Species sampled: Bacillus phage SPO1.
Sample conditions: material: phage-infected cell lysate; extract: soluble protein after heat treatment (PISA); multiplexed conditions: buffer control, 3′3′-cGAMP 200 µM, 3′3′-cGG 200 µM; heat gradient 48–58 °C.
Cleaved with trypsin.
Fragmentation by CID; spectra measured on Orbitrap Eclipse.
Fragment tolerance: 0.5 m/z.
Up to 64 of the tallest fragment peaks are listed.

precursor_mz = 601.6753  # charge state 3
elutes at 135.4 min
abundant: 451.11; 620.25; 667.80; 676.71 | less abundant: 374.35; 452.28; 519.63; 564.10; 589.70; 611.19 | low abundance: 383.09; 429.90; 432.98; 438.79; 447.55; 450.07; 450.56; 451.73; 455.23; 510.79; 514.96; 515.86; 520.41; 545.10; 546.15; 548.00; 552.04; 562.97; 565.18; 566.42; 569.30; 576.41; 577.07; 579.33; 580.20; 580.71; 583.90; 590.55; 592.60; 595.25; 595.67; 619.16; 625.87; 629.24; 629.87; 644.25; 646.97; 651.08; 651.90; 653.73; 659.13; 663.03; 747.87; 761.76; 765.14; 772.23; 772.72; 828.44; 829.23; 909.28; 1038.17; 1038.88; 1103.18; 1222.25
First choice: (+304.21)-QLTDFENSLK(+304.21)
Estimated probability: 99%
Modified residues: a TMTpro tag on the N-terminus and a TMTpro tag on K10
Elemental formula: C68[13C]14H133N15[15N]4O25
Calculated mass: 1802.0071 Da
Bond coverage: 4 of 9
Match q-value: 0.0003
Residues the ladder does not order: Q1-F5, N7-S8
Fragment matches: 451.11 = y1 | 564.10 = y2 | 765.14 = y4 | 447.55 = y5 2+ | 909.28 = b5 | 519.63 = b6 2+ | 620.25 = b8 2+ | 676.71 = b9 2+ | 611.19 = b8-H2O 2+ | 667.80 = b9-H2O 2+ | 619.16 = a3 | 565.18 = y2 isotope